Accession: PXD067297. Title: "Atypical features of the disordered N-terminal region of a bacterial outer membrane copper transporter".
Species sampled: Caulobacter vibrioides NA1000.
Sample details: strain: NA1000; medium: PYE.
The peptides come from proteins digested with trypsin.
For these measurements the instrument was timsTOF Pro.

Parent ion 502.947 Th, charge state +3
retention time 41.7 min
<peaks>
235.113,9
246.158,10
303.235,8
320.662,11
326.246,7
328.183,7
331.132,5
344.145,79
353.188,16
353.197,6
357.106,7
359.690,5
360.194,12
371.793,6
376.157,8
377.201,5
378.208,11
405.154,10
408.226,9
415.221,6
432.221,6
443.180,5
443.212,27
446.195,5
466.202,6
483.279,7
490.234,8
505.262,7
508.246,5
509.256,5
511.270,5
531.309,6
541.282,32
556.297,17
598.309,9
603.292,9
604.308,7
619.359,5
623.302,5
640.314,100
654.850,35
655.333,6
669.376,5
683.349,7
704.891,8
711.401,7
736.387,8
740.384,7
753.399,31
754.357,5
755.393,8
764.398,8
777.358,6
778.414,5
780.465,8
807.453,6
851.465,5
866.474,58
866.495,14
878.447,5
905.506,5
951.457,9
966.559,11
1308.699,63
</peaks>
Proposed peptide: VVLDDVLLHAADAR 0.99
PTMs: none
Molecular formula: C66H111N19O21
Explained intensity: 54%
Cleavages seen: 8 of 13
Precursor neutral mass: 1505.819 Da
Order not fixed by the main ion series: H9-A10, A11-D12, A13-R14
Labelled peaks: 246.158 [y(2)+], 320.662 [y(6)++], 326.246 [internal-VLL], 344.145 [internal-LDD], 377.201 [y(7)++], 432.221 [y(4)+], 443.212 [internal-VLDD], 483.279 [y(9)++], 598.309 [y(11)++], 640.314 [y(6)+], 654.850 [y(12)++], 736.387 [y(7)-NH3+], 753.399 [y(7)+], 866.474 [y(8)+], 1308.699 [y(12)+]